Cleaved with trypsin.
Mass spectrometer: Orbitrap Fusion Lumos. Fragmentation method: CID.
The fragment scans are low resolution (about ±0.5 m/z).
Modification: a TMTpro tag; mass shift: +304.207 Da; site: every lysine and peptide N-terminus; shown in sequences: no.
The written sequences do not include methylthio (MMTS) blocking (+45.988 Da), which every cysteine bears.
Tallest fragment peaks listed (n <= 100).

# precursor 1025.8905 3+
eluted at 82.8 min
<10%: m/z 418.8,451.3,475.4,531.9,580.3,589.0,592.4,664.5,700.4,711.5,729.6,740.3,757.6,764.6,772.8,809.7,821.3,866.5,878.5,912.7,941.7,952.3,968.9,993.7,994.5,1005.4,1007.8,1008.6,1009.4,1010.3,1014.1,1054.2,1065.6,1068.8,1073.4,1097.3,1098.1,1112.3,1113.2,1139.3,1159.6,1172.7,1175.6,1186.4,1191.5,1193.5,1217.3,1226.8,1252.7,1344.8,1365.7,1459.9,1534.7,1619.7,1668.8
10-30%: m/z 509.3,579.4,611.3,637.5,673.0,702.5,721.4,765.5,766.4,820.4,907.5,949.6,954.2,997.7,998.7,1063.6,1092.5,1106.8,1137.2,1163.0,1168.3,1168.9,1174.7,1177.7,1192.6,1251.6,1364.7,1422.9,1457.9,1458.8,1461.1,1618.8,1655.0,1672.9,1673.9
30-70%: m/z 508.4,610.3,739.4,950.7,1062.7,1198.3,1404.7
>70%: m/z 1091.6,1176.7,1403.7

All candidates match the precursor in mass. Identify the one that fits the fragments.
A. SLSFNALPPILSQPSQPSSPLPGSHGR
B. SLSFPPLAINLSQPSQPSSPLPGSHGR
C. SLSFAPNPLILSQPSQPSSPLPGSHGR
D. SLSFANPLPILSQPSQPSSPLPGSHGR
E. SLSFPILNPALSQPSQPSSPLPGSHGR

The answer is E, SLSFPILNPALSQPSQPSSPLPGSHGR. Matched fragment ions of the b and y series: 19 for A, 18 for B, 18 for C, 18 for D and 23 for E.

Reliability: 99%
Ion assignments: {"610.3": "y6", "820.4": "y8", "907.5": "y9", "994.5": "y10", "1091.6": "y11", "1403.7": "y14", "702.5": "y14(2+)", "1618.8": "y16", "866.5": "y17(2+)", "950.7": "y19(2+)", "1007.8": "y20(2+)", "592.4": "b3", "739.4": "b4", "949.6": "b6", "1062.7": "b7", "1176.7": "b8", "589.0": "b8(2+)", "637.5": "b9(2+)", "1344.8": "b10", "1457.9": "b11", "1672.9": "b13", "1422.9": "b25(2+)", "721.4": "b4-H2O", "1159.6": "b8-NH3", "1655.0": "b13-H2O", "1168.3": "b20-H2O(2+)", "611.3": "y6 M+1", "740.3": "b4 M+1", "821.3": "y8 M+1", "1063.6": "b7 M+1", "1092.5": "y11 M+1", "1177.7": "b8 M+1", "1404.7": "y14 M+1", "1458.8": "b11 M+1", "1619.7": "y16 M+1", "1673.9": "b13 M+1"}